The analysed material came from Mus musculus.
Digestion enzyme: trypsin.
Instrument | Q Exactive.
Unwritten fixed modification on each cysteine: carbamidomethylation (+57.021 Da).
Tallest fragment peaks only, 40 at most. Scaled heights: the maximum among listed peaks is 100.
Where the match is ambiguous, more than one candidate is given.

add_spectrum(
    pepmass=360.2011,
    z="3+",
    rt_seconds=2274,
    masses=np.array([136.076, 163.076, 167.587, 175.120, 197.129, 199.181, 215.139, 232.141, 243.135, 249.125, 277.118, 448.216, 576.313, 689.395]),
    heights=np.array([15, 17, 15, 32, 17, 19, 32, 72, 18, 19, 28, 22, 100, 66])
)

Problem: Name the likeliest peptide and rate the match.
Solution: FELIKDGTR
Probability correct: 98%

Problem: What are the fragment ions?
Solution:
ion	m/z
y(1)	175.120
y(4)	448.216
y(5)	576.313
y(6)	689.395
b(2)	277.118
a(2)	249.125
internal-EL-CO	215.139
internal-EL	243.135

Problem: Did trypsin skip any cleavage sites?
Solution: Yes: after K5 (1 in all).

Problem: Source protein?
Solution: Titin (Ttn, A2ASS6), residues 13674 to 13682.

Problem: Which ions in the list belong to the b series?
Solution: b2.

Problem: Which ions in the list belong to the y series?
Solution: y1, y4, y5 and y6.